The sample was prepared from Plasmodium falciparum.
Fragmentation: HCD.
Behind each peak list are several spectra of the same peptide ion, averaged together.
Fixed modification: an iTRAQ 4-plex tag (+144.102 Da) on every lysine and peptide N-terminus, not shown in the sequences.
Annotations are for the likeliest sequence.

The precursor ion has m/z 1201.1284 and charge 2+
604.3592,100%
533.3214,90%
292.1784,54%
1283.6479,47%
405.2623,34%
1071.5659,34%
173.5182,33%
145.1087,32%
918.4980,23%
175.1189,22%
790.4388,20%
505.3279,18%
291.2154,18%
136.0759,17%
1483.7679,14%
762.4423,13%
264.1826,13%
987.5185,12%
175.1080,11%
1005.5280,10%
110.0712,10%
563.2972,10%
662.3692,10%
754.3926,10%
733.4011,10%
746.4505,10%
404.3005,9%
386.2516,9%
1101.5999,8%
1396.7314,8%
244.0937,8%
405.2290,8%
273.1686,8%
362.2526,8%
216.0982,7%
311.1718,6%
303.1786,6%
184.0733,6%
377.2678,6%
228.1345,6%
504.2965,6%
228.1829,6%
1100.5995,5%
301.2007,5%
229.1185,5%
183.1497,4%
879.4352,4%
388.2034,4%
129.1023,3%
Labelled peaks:
604.3592	b4
533.3214	b3
292.1784	b1
1283.6479	y11
405.2623	b2
1071.5659	y9
145.1087	whole tag
918.4980	b6
175.1189	y1
790.4388	b5
505.3279	a3
136.0759	immonium Y
1483.7679	y13
762.4423	a5
264.1826	a1
987.5185	b7-H2O
1005.5280	b7
754.3926	y6
1396.7314	y12
405.2290	y3
216.0982	internal QS
377.2678	a2
504.2965	y4
1100.5995	b8-H2O
388.2034	y3-NH3
Proposed peptides: {"FIQAWQSLPDFGISYVMVR": 0.99}
Elemental formula: C111[13C]3H169N26[15N]O28S; Share of listed intensity explained: 74%; Stretches of unproven order: P9-D10, F11-I13, S14-Y15, M17-V18